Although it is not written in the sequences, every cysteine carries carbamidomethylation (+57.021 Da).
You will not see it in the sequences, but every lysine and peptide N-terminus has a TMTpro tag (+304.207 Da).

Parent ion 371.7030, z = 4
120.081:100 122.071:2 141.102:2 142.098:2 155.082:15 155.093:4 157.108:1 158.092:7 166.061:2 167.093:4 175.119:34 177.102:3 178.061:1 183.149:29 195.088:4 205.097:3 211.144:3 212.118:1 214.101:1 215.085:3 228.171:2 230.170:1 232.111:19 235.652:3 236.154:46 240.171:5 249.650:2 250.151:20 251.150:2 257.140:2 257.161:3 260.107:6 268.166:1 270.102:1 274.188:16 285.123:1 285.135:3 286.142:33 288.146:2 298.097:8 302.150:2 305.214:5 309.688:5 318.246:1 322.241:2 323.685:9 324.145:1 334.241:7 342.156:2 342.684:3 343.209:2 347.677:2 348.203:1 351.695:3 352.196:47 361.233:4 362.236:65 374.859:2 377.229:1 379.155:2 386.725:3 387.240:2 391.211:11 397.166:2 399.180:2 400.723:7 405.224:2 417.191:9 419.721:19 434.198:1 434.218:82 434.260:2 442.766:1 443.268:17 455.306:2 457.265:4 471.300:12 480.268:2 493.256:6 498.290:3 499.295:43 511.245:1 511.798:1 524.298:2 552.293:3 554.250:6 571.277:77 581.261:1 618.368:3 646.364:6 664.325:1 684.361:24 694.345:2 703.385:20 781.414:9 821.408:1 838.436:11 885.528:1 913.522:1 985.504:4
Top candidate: GHFGPIHCVR
Confidence in the match: firm
Lower-ranked matches: none in contention
Molecular formula: C60[13C]7H103N19[15N]2O15S; Explained intensity: 84%; Cleavages seen: 9 of 9; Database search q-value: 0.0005; Protein's organism: Mus musculus; Neutral mass: 1482.783 Da; Residues whose order the peaks leave open: none
Assigned peaks: 175.119 y1 | 274.188 y2 | 434.218 y3 | 571.277 y4 | 286.142 y4++ | 684.361 y5 | 342.684 y5++ | 781.414 y6 | 391.211 y6++ | 838.436 y7 | 419.721 y7++ | 985.504 y8 | 493.256 y8++ | 374.859 y9+++ | 362.236 b1 | 499.295 b2 | 250.151 b2++ | 646.364 b3 | 323.685 b3++ | 703.385 b4 | 352.196 b4++ | 400.723 b5++ | 913.522 b6 | 457.265 b6++ | 157.108 y1-H2O | 158.092 y1-NH3 | 257.161 y2-NH3 | 417.191 y3-NH3 | 554.250 y4-NH3 | 821.408 y7-NH3 | 334.241 a1 | 471.300 a2 | 618.368 a3 | 885.528 a6 | 155.082 int(GP) | 177.102 int(FG-CO) | 183.149 int(PI-CO) | 205.097 int(FG) | 211.144 int(PI) | 232.111 int(CV-CO) | 251.150 int(IH) | 257.140 int(HF-CO) | 260.107 int(CV) | 268.166 int(GPI) | 270.102 int(HC-CO) | 285.135 int(HF) | 298.097 int(HC) | 302.150 int(FGP) | 342.156 int(HFG) | 348.203 int(PIH) | 397.166 int(HCV) | 405.224 int(GPIH) | 120.081 F immonium | 305.214 whole tag

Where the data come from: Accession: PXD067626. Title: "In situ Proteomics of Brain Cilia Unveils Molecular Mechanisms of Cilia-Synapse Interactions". The specimen is from Mus musculus. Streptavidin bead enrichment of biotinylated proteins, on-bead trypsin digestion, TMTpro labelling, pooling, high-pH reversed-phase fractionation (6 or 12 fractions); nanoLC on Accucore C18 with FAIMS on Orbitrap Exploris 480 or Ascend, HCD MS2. Sample details: extract: streptavidin-enriched biotinylated proteins; fraction: fraction 10. The proteins had been digested by trypsin. Fragmentation was done with HCD.